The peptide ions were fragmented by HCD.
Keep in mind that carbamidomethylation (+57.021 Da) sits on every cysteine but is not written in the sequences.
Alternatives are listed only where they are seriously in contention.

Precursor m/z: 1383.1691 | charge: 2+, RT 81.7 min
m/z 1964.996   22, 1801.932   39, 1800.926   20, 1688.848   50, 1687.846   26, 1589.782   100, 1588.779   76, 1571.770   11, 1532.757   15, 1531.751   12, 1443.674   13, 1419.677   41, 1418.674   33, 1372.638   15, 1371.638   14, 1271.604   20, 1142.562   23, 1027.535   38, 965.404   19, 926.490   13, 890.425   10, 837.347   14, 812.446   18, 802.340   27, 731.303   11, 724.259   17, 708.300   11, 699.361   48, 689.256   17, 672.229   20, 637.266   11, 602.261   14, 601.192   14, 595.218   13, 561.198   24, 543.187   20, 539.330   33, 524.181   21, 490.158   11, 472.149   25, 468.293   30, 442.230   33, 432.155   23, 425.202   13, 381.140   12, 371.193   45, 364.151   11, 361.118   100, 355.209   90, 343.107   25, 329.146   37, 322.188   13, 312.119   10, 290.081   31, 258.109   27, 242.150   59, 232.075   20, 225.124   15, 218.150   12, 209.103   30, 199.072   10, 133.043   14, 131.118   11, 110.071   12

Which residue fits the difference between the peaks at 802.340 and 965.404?
The difference is 163.064, which corresponds to tyrosine (Y), residue mass 163.063.

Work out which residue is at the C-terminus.
Lysine, i.e. K.

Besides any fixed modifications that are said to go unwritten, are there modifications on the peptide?
Modifications to report: none.

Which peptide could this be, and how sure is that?
LQEACEAYLVGLFEDTNLCAIHAK
Chance of being right: 99%

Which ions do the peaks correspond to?
imm(H) 110.071, imm(C(cam)) 133.043, internal HA 209.103, y2+ 218.150, b2-NH3+ 225.124, internal AC 232.075, b2+ 242.150, internal QE 258.109, internal CE 290.081, internal AIH 322.188, internal QEA 329.146, internal EAC-H2O 343.107, y3+ 355.209, internal EAC 361.118, internal EAY 364.151, b3+ 371.193, b4-NH3+ 425.202, internal ACEA 432.155, b4+ 442.230, y4+ 468.293, internal EACE 490.158, internal CEAY 524.181, y5+ 539.330, b5+ 602.261, y6+ 699.361, b6+ 731.303, b7+ 802.340, y7+ 812.446, y8+ 926.490, b8+ 965.404, y9+ 1027.535, y10+ 1142.562, y11+ 1271.604, y12+ 1418.674, y12+ isotope 1419.677, y13+ 1531.751, y13+ isotope 1532.757, y14+ 1588.779, y14+ isotope 1589.782, y15+ 1687.846, y15+ isotope 1688.848, y16+ 1800.926, y16+ isotope 1801.932

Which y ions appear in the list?
y2, y3, y4, y5, y6, y7, y8, y9, y10, y11, y12, y13, y14, y15 and y16.